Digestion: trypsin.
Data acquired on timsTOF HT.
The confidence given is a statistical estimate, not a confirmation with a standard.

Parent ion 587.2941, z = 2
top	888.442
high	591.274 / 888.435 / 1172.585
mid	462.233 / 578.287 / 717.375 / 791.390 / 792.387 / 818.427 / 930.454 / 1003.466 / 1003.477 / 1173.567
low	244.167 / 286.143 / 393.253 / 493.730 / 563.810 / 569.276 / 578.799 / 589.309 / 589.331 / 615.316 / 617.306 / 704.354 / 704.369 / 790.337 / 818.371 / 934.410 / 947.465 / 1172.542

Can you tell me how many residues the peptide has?
A total of 11 residues.

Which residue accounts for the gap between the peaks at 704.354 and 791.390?
It works out to 87.036, which fits serine (S) (residue mass 87.032).

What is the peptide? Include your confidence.
GIDPSLEESAR
Certainty: almost certain

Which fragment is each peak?
y4 462.233
y5 591.274
y6 704.354
y7 791.390
y8 888.442
y9 1003.466
b3 286.143
y9-NH3++ 493.730
precursor-H2O++ 578.287
precursor 1173.567

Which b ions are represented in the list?
b3.

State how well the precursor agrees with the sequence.
The error is +5.4 ppm relative to the theoretical m/z of 587.2909.

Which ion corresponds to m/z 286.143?
mz=286.143; ion=b3; description=the first 3 residues (GID), charge 1+